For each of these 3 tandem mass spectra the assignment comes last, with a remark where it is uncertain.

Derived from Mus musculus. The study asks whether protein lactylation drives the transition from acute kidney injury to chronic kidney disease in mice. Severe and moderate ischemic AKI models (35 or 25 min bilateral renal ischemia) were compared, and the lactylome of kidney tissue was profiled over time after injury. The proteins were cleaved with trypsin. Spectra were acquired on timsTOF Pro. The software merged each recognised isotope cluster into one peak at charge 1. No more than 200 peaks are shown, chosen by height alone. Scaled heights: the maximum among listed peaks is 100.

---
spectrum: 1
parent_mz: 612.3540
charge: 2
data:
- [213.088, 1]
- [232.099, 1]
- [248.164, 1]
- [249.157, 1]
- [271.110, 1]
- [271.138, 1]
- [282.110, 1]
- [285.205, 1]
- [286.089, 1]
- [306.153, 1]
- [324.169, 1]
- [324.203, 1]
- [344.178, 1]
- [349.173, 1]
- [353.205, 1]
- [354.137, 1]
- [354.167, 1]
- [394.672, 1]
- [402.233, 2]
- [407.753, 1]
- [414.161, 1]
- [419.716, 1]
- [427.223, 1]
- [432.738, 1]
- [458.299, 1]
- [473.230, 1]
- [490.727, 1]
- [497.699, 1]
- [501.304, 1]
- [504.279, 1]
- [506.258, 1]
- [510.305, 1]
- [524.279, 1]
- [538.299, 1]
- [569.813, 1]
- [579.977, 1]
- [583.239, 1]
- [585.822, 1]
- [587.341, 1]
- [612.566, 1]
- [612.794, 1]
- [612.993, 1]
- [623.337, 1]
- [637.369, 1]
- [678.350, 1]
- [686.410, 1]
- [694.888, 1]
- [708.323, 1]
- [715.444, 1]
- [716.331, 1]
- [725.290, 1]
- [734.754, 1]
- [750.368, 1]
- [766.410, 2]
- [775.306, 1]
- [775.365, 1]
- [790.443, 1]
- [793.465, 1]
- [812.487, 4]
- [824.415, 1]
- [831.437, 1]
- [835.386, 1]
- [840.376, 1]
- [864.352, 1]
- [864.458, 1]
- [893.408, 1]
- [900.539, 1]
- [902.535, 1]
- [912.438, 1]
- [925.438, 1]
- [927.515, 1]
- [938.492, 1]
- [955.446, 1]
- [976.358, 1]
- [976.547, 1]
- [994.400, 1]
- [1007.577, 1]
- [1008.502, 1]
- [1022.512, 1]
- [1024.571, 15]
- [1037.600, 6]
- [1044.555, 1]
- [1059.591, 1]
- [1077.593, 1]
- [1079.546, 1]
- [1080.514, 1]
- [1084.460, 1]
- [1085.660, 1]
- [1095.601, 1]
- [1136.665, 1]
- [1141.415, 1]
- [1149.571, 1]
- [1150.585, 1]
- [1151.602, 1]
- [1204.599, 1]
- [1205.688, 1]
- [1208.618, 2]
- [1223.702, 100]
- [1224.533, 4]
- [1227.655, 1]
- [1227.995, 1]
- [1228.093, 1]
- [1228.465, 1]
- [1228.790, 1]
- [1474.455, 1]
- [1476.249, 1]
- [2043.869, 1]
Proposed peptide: SVHK[hydroxyisobutyryl]VEPITK
Match probability: 40%
Neutral mass: 1222.693 Da
Peak annotations: prec (1223.70), y8 (1037.60), b6 (766.41), y7 (900.54), y6 (686.41), b5 (637.37), b8 (976.55), b4 (538.30), y5 (587.34), y4 (458.30), a4 (510.31), b9 (1077.59), y9 (1136.67), b3-H2O (306.15), b9-H2O (1059.59), b3 (324.17), y2 (248.16)

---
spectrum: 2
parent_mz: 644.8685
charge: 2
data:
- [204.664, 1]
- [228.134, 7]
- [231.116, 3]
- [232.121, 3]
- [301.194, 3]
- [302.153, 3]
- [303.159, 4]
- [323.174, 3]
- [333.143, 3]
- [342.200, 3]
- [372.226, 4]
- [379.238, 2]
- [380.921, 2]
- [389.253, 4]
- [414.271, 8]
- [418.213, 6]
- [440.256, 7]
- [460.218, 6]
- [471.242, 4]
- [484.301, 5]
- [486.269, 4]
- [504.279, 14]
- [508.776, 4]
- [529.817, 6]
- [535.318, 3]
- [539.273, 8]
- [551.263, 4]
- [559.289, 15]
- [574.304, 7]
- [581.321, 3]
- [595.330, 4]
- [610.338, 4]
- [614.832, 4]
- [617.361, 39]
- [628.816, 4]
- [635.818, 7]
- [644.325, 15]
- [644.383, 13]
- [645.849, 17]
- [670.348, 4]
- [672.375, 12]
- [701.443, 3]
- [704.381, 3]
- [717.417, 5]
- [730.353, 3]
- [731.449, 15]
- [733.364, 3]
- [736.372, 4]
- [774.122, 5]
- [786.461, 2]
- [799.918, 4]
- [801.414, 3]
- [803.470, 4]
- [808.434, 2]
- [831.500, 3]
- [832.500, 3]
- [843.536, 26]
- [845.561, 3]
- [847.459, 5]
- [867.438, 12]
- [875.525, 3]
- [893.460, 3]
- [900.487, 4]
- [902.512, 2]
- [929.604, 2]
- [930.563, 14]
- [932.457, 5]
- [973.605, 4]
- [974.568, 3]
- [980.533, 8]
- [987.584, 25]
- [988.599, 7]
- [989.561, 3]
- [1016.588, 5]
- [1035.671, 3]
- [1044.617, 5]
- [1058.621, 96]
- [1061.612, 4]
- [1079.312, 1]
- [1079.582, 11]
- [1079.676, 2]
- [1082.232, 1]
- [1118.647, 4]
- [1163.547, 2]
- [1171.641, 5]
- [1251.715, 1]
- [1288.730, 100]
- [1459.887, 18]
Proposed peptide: VMAGSLLLDK[hydroxyisobutyryl]R
Match probability: 90%
Share of listed intensity explained: 55%; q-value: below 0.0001; Protein's organism: Mus musculus; Neutral mass: 1287.722 Da
Peak annotations: prec (1288.73), y9 (1058.62), y4 (617.36), y6 (843.54), y8 (987.58), b6 (559.29), y3 (504.28), y7 (930.56), a7 (644.38), b7 (672.38), y9²⁺ (529.82), y10-H2O (1171.64), y3-H2O (486.27), y10²⁺ (595.33), y2 (389.25), b9 (900.49), y2-NH3 (372.23), int. LLD (342.20), b2 (231.12), b3 (302.15)

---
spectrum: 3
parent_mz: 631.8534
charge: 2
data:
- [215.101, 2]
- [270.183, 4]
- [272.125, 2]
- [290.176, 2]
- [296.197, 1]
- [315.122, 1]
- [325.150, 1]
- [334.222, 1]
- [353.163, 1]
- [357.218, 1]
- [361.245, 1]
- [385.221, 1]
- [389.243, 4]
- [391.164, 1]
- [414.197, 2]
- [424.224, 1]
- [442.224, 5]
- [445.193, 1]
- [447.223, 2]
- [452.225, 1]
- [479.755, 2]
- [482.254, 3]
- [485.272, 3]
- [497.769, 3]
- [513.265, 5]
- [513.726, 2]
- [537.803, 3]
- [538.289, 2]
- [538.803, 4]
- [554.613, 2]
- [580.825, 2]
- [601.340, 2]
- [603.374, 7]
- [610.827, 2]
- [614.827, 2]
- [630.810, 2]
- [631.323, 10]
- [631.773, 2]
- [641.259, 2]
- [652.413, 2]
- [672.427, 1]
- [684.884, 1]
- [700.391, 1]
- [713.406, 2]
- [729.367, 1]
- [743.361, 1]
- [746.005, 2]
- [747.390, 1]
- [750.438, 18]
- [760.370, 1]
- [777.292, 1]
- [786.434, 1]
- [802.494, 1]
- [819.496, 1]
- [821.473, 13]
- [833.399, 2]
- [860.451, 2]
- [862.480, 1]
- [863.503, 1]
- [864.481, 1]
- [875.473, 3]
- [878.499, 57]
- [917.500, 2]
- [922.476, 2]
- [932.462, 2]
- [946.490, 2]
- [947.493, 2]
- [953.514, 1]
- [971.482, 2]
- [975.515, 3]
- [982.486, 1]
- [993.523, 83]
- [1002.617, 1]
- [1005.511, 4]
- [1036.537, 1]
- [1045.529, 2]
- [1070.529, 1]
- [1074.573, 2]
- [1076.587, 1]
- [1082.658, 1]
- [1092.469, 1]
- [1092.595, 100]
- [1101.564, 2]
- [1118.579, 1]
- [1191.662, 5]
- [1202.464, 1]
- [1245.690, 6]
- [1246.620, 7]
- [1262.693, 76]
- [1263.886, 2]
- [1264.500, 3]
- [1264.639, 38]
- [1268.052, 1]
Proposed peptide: AVVDGAFK[hydroxyisobutyryl]EIK
Match probability: 80%
Could also be: AVVDGAFKEIK[hydroxyisobutyryl] - 5%
Protein's organism: Mus musculus; Neutral mass: 1261.692 Da
Peak annotations (best match): y9 (1092.60), y8 (993.52), prec (1262.69), y7 (878.50), y5 (750.44), y6 (821.47), y4 (603.37), b6 (513.27), y10 (1191.66), b5 (442.22), y3 (389.24), b3 (270.18), y9-H2O²⁺ (537.80), a6 (485.27), y8-H2O (975.52), int. VD (215.10), y9-NH3²⁺ (538.29), y9-H2O (1074.57), int. VDG (272.13), int. DGAF (391.16), b5-H2O (424.22)